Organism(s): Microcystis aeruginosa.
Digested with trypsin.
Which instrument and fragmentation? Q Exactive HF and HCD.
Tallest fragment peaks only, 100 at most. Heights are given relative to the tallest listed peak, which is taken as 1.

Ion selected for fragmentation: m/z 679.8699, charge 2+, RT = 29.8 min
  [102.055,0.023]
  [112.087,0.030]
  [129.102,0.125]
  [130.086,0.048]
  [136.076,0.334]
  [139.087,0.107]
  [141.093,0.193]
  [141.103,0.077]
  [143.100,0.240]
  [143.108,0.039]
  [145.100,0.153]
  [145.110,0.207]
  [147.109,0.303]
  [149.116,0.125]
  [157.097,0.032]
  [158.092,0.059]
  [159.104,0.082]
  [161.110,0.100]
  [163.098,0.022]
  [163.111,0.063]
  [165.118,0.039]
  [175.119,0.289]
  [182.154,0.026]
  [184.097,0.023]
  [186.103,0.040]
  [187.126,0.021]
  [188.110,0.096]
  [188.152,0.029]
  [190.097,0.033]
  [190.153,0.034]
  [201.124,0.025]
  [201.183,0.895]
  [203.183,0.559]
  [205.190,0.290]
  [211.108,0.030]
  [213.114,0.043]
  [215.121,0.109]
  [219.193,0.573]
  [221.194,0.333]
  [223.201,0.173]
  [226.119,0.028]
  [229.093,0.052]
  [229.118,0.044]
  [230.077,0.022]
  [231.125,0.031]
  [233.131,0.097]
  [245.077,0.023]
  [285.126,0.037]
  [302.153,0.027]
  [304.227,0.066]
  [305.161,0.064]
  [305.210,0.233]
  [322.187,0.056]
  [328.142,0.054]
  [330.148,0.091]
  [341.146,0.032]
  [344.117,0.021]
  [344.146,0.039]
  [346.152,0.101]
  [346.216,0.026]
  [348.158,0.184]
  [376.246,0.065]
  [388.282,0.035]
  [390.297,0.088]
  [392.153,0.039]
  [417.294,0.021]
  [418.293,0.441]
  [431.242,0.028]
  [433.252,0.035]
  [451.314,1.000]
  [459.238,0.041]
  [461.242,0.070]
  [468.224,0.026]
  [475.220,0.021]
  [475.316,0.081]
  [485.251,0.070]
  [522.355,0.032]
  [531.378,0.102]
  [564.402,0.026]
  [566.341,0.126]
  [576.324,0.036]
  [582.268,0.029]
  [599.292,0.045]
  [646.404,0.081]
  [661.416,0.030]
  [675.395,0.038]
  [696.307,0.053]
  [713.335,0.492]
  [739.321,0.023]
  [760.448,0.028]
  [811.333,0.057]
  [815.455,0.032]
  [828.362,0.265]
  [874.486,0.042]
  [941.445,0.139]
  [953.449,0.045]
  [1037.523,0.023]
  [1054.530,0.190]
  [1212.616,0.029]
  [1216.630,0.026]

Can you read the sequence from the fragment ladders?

Precursor neutral mass is 1357.725 Da (m/z 679.8699, charge state 2+).

The y series goes from the C-terminus, and its starting value is water plus a proton (19.018):
y1 175.119: +156.101 = R
y2 322.187: +147.068 = F
y3 485.251: +163.064 = Y
y4 599.292: +114.041 = N
y5 713.335: +114.043 = N
y6 828.362: +115.027 = perhaps D
y7 941.445: +113.083 = L/I
Last y ion to whole peptide (MH+): 417.29 = L/I with the terminal +304.21

With a proton (1.007) as the starting point, the b ladder from the N-terminus reads:
b1 418.293: +417.286 = L/I with the terminal +304.21
b2 531.378: +113.085 = L/I
b3 646.404: +115.026 = perhaps D
b4 760.448: +114.044 = N
b5 874.486: +114.038 = N
Last b ion to MH+ minus water: 466.24 = a gap, not read here

These singly charged ions give only part of the sequence: (itraq8)-LL[115.026 Da]NNYFR. Any L could be I.

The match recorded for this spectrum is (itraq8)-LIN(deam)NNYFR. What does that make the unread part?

115.026: N(deam), 115.027 by calculation
Calculated mass 1357.730 Da; observed 1357.725 Da.

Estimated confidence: near certain, 99%
Peak assignments: {"y5": 713.335, "b1": 418.293, "Y immonium": 136.076, "y1": 175.119, "y6": 828.362, "cleaved tag": 305.210, "y7": 941.445, "b2": 531.378, "a1": 390.297, "b3": 646.404, "y3": 485.251, "y2-NH3": 305.161, "y1-NH3": 158.092, "y6-NH3": 811.333, "y2": 322.187, "y5-NH3": 696.307, "y4": 599.292, "b5": 874.486, "int. NNY": 392.153, "R-NH3 immonium": 112.087, "y4-NH3": 582.268, "b4": 760.448, "y3-NH3": 468.224, "int. N(deam)NN": 344.117}